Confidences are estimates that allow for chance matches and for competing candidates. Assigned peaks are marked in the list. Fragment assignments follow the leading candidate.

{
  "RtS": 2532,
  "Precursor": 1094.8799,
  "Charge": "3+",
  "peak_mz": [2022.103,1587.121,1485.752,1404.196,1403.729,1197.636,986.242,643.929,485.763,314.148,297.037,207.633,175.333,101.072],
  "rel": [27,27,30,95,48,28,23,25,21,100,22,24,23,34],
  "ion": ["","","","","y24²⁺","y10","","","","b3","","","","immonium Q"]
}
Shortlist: {"NAQYPAYLGNVYFWGLNNPALAESYYRK": "low"}

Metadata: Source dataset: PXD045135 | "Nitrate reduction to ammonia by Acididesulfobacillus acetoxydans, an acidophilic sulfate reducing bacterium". This one is from Acididesulfobacillus acetoxydans. enzyme=trypsin. Measured on Orbitrap Exploris 480 (HCD).